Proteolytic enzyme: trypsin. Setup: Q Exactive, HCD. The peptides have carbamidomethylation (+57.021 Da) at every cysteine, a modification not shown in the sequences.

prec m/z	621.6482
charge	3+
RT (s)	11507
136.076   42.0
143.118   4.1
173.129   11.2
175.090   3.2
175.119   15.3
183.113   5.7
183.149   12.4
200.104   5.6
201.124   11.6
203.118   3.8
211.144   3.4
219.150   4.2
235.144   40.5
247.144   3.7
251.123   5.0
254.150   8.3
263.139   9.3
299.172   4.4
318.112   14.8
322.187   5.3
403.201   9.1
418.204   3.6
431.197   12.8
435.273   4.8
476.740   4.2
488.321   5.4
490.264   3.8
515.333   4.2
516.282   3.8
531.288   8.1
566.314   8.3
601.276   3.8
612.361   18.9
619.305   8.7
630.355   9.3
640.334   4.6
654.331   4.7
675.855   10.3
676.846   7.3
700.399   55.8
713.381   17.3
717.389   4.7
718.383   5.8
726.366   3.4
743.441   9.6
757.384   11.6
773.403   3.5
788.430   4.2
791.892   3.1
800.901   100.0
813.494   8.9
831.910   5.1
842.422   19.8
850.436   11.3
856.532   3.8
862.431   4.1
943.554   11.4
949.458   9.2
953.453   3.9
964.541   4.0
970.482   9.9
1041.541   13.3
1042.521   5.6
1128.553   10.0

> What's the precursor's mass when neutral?
With 1.00728 as the proton mass, (m/z − 1.00728) × 3 = 1861.923 Da.

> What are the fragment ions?
* 175.119 = y1
* 490.264 = y4
* 619.305 = y5
* 718.383 = y6
* 403.201 = y7^2
* 862.431 = y8
* 949.458 = y9
* 831.910 = y15^2
* 201.124 = b2
* 654.331 = b6
* 183.113 = b2-H2O
* 1128.553 = b11-NH3
* 173.129 = a2

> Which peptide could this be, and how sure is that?
LSPPMQFLSGSVEESVR - 0.99

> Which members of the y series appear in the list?
y1, y4, y5, y6, y7, y8, y9 and y15.

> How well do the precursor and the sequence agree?
-0.9 ppm, based on a calculated m/z of 621.6487.